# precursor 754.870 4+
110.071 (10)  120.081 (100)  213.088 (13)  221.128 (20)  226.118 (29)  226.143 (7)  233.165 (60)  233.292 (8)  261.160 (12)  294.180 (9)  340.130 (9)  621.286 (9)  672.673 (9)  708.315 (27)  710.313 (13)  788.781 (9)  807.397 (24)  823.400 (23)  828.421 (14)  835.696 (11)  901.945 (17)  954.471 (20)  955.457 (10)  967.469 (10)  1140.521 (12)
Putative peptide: FIPDPQGTNLMFAFFAQHFTHQFFK [90%]
Chemical formula: C147H198N34O34S
Monoisotopic mass: 3015.4530 Da
Matched intensity: 65%
Backbone bonds with an ion: 7 of 24
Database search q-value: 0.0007
From protein: Prostaglandin G/H synthase 1 (PTGS1, P23219)
Protein positions: 186-210
Measured neutral mass: 3015.451 Da
Matched peaks:
120.081 → Imm-F
233.165 → a2
226.118 → internal PQ
954.471 → y7
221.128 → y3++
901.945 → y14++
828.421 → y13++
213.088 → internal PD
261.160 → b2
110.071 → Imm-H
967.469 → y15++
294.180 → y2

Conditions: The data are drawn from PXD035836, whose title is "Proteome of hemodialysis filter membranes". This one is from Homo sapiens. Digested with trypsin. Fragmentation was carried out by HCD.